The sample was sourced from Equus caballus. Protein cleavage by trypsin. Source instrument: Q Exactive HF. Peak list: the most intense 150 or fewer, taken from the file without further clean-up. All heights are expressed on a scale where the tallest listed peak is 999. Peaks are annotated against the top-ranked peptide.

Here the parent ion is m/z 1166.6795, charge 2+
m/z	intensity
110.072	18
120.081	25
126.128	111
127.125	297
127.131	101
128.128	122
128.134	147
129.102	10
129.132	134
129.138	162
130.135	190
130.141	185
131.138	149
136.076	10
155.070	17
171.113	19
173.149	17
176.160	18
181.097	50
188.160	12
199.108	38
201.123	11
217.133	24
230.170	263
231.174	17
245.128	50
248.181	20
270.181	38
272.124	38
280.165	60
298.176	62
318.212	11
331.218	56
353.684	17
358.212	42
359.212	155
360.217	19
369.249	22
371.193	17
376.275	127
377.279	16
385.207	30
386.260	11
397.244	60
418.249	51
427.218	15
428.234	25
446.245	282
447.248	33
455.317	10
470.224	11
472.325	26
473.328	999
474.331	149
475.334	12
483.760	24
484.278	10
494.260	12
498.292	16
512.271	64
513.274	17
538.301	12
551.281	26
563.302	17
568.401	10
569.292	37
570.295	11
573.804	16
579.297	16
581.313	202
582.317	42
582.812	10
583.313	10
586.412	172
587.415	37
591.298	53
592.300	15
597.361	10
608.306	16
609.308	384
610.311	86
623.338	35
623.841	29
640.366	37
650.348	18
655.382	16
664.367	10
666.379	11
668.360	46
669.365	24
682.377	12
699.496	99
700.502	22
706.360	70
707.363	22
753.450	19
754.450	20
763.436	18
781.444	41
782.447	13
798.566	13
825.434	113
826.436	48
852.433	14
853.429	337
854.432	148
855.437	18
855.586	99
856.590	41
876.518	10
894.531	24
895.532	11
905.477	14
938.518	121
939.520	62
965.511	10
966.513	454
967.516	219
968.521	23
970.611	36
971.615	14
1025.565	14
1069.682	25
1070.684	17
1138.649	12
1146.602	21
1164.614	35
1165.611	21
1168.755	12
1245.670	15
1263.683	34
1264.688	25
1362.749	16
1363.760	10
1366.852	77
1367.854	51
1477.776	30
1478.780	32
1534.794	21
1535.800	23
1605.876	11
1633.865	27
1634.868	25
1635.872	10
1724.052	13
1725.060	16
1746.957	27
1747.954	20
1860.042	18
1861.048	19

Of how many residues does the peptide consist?
The peptide is 17 residues long.

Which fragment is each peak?
376.275 → y1 +K[+229.1629]
473.328 → y2 +P
586.412 → y3 +L
699.496 → y4 +L
798.566 → y5 +V
855.586 → y6 +G
970.611 → y7 +D
1069.682 → y8 +V
1168.755 → y9 +V
1366.852 → y11 +PT
1724.052 → y14 +PFL
359.212 → b1 +[+229.1629]-E
446.245 → b2 +S
609.308 → b3 +Y
706.360 → b4 +P
853.429 → b5 +F
966.513 → b6 +L
1164.614 → b8 +PT
1263.683 → b9 +V
1362.749 → b10 +V
1477.776 → b11 +D
1534.794 → b12 +G
1633.865 → b13 +V
1746.957 → b14 +L
1860.042 → b15 +L
455.317 → y2-18
568.401 → y3-18
428.234 → b2-18
591.298 → b3-18
1146.602 → b8-18
1245.670 → b9-18
331.218 → a1
418.249 → a2
581.313 → a3
825.434 → a5
938.518 → a6
1605.876 → a13
171.113 → internal PT-28
181.097 → internal PT-18
199.108 → internal PT
201.123 → internal TV
217.133 → internal PF-28
245.128 → internal PF
270.181 → internal GVL
272.124 → internal VDG
280.165 → internal PTV-18
298.176 → internal PTV
358.212 → internal PFL
371.193 → internal VVDG
385.207 → internal DGVL
397.244 → internal PTVV
512.271 → internal PTVVD
569.292 → internal PTVVDG
655.382 → internal PFLPTV
120.081 → imm. F
136.076 → imm. Y
230.170 → whole tag
126.128 → reporter ion
127.125 → reporter ion
127.131 → reporter ion
128.128 → reporter ion
128.134 → reporter ion
129.132 → reporter ion
129.138 → reporter ion
130.135 → reporter ion
130.141 → reporter ion
131.138 → reporter ion
231.174 → whole tag+i
360.217 → b1+i
377.279 → y1+i
447.248 → b2+i
474.331 → y2+i
475.334 → y2+2i
513.274 → internal PTVVD+i
570.295 → internal PTVVDG+i
582.317 → a3+i
587.415 → y3+i
592.300 → b3-18+i
610.311 → b3+i
700.502 → y4+i
707.363 → b4+i
826.436 → a5+i
854.432 → b5+i
855.437 → b5+2i
856.590 → y6+i
939.520 → a6+i
967.516 → b6+i
968.521 → b6+2i
971.615 → y7+i
1070.684 → y8+i
1165.611 → b8+i
1264.688 → b9+i
1363.760 → b10+i
1367.854 → y11+i
1478.780 → b11+i
1535.800 → b12+i
1634.868 → b13+i
1635.872 → b13+2i
1725.060 → y14+i
1747.954 → b14+i
1861.048 → b15+i

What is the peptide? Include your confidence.
[+229.1629]-ESYPFLPTVVDGVLLPK[+229.1629]
Estimated probability: 99%
Lower-ranked matches: nothing close

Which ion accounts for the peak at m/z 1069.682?
The identity of the m/z 1069.682 peak is y8: the last 8 residues (VDGVLLPK), charge 1+.